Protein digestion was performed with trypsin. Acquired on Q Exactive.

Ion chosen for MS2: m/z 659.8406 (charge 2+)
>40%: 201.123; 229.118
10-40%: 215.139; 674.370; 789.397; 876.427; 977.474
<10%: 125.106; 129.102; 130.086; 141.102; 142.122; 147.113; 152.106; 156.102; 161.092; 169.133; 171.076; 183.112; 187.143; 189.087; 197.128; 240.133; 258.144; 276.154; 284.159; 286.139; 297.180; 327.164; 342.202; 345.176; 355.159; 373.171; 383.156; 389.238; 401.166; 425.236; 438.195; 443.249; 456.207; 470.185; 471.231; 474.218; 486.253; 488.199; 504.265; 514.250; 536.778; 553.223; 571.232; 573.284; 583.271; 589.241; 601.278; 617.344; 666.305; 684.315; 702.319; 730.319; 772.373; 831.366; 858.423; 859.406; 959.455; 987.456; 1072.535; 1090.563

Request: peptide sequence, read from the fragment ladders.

The precursor has m/z 659.8406 and charge 2+, which gives a neutral mass of 1317.667 Da.

Here is the y series, read from the C-terminus and starting from water plus a proton (19.018):
y1 147.113: +128.095 = K
y2 276.154: +129.041 = E
y3 389.238: +113.084 = L/I
y4 504.265: +115.027 = D
y5 617.344: +113.079 = L/I
y6 674.370: +57.026 = G
y7 789.397: +115.027 = a gap consistent with D
y8 876.427: +87.030 = S
y9 977.474: +101.047 = T
y10 1090.563: +113.089 = L/I
From the end of the y ladder to the whole peptide (MH+): 228.11 = a gap that could be D + L/I, or E + V, or M + P

Stepping through the b ions from the N-terminus, beginning from a proton (1.007):
b2 229.118: +228.111 = a gap that could be D + L/I, or E + V, or M + P
b3 342.202: +113.084 = L/I
b4 443.249: +101.047 = T

These singly charged ions give only part of the sequence: <228.111>LTS<115.027>GLDLEK. L is written for L/I.

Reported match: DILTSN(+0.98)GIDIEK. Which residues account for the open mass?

The gap of 228.111 is DI, calculated 228.111.
The gap of 115.027 is N(+0.98), calculated 115.027.
Calculated mass 1317.666 Da; observed 1317.667 Da.

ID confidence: 99%
Peak annotations: y1-H2O = 129.102; y1-NH3 = 130.086; y1 = 147.113; internal TS-CO = 161.092; internal TS-H2O = 171.076; internal LT-CO = 187.143; internal TS = 189.087; internal LT-H2O = 197.128; a2 = 201.123; internal LT = 215.139; b2 = 229.118; y2-H2O = 258.144; y2 = 276.154; internal N(+0.98)GI = 286.139; b3 = 342.202; internal SN(+0.98)GI = 373.171; y3 = 389.238; internal N(+0.98)GID = 401.166; b4-H2O = 425.236; b4 = 443.249; y4-H2O = 486.253; y4 = 504.265; y10-H2O++ = 536.778; y5 = 617.344; y6 = 674.370; b7-H2O = 684.315; y7-NH3 = 772.373; y7 = 789.397; y8-H2O = 858.423; y8-NH3 = 859.406; y8 = 876.427; y9 = 977.474; y10 = 1090.563